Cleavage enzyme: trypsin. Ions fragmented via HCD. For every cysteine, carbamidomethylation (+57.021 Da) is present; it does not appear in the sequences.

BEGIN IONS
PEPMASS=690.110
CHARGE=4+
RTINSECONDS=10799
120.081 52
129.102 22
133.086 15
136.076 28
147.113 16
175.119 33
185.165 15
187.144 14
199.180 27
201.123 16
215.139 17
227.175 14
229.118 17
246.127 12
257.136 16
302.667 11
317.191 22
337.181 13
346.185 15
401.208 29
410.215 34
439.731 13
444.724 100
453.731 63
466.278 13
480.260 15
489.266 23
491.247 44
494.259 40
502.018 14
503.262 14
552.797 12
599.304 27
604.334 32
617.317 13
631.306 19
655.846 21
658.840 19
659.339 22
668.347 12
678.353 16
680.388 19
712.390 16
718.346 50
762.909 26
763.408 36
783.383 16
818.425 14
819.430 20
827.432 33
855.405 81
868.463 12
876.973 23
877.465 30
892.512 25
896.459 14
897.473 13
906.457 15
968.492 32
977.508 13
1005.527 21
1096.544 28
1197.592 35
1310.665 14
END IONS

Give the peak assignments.
175.119,y1 +R
317.191,y3 +AA
631.306,y6 +AQD
718.346,y7 +S
855.405,y8 +H
968.492,y9 +L
1096.544,y10 +Q
1197.592,y11 +T
599.304,y11^2+
1310.665,y12 +L
655.846,y12^2+
712.390,y13^2+ +L
762.909,y14^2+ +T
827.432,y15^2+ +E
876.973,y16^2+ +V
257.136,b2 +[Carbamyl]-GR
491.247,b4 +PH
246.127,b4^2+
604.334,b5 +L
302.667,b5^2+
346.185,b6^2+ +S
819.430,b7 +Q
410.215,b7^2+
906.457,b8 +S
453.731,b8^2+
1005.527,b9 +V
503.262,b9^2+
552.797,b10^2+ +V
617.317,b11^2+ +E
818.425,y15-H2O^2+
868.463,y16-NH3^2+
337.181,b6-H2O^2+
401.208,b7-H2O^2+
444.724,b8-H2O^2+
494.259,b9-H2O^2+
658.840,b12-H2O^2+
659.339,b12-NH3^2+
187.144,int. TL-CO
199.180,int. LL-CO
201.123,int. LS
215.139,int. TL
227.175,int. LL
229.118,int. VE
480.260,int. TQLH
763.408,y14^2+ M+1

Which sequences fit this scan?
[Carbamyl]-GRPHLSQSVVETLLTQLHSAQDAAR
Confidence: 0.99